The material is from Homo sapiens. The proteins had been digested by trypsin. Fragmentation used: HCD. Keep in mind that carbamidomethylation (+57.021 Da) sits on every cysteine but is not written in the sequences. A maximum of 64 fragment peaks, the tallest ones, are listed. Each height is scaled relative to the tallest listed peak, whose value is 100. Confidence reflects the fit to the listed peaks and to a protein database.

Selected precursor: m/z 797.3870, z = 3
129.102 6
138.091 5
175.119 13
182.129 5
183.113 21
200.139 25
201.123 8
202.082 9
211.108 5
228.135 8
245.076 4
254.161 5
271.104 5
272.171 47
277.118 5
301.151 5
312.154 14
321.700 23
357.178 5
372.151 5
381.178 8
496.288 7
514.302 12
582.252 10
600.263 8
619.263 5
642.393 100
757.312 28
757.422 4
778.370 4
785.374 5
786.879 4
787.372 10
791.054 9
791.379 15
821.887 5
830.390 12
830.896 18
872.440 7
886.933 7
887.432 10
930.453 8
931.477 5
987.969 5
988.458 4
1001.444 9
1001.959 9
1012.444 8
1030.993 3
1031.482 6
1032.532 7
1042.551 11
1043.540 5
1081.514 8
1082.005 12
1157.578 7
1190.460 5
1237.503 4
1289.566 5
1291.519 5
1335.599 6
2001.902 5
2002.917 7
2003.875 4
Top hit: QVTSNSLSGTQEDGLDDPRLEK selected as M+1
Confidence: 0.50
Lower-ranked matches: QVTSN(deam)SLSGTQEDGLDDPRLEK (prob. 0.35); anything else (prob. 0.15)
Protein match: Alpha-2-macroglobulin receptor-associated protein (LRPAP1, P30533); Measured neutral mass: 2389.139 Da (M+1 peak)
Fragment matches, taking the likeliest candidate:
129.102 6 y_1-H2O
138.091 5 none
175.119 13 none
182.129 5 none
183.113 21 internal VT-H2O
200.139 25 a_2
201.123 8 internal VT
202.082 9 internal SN
211.108 5 b_2-NH3
228.135 8 b_2
245.076 4 internal ED
254.161 5 internal PR
271.104 5 none
272.171 47 none
277.118 5 none
301.151 5 none
312.154 14 b_3-NH3
321.700 23 y_5++
357.178 5 none
372.151 5 none
381.178 8 none
496.288 7 internal PRLE
514.302 12 none
582.252 10 none
600.263 8 b_6-NH3
619.263 5 none
642.393 100 y_5
757.312 28 none
757.422 4 y_6
778.370 4 y_14-NH3++
785.374 5 none
786.879 4 y_14++
787.372 10 none
791.054 9 parent-H2O+++
791.379 15 parent-NH3+++
821.887 5 y_15-NH3++
830.390 12 y_15++
830.896 18 y_15++ M+1
872.440 7 y_7
886.933 7 y_16++
887.432 10 y_16++ M+1
930.453 8 y_17++
931.477 5 none
987.969 5 none
988.458 4 none
1001.444 9 none
1001.959 9 none
1012.444 8 none
1030.993 3 y_19++
1031.482 6 none
1032.532 7 none
1042.551 11 y_9
1043.540 5 none
1081.514 8 y_20++
1082.005 12 none
1157.578 7 y_10
1190.460 5 none
1237.503 4 none
1289.566 5 none
1291.519 5 none
1335.599 6 none
2001.902 5 none
2002.917 7 none
2003.875 4 none